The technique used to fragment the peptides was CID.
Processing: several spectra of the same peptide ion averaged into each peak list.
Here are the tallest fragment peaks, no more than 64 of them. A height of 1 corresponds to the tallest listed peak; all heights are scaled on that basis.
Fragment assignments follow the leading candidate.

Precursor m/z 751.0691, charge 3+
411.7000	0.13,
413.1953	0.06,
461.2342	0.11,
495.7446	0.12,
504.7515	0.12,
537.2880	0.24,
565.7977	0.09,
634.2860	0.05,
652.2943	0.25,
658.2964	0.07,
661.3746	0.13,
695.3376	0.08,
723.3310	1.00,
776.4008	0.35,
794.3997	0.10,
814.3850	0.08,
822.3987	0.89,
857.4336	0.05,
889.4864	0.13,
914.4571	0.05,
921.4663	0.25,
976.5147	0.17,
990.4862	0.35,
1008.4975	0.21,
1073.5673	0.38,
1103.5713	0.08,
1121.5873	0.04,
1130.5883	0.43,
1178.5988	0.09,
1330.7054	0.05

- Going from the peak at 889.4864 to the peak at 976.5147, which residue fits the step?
  gap=87.0283; residue=serine (S); residue mass=87.0320

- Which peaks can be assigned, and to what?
  661.37: y7; 776.40: y8; 889.49: y9; 976.51: y10; 1073.57: y11; 537.29: y11²⁺; 1130.59: y12; 565.80: y12²⁺; 1330.71: y14; 652.29: b6; 723.33: b7; 822.40: b8; 411.70: b8²⁺; 921.47: b9; 461.23: b9²⁺; 1008.50: b10; 504.75: b10²⁺; 1121.59: b11; 1178.60: b12; 634.29: b6-H2O; 990.49: b10-H2O; 495.74: b10-H2O²⁺; 1103.57: b11-H2O; 695.34: a7; 794.40: a8; 413.20: int PSLD

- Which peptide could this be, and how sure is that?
  HIQSDAAVVSIGPSLDSSAVVAK 0.99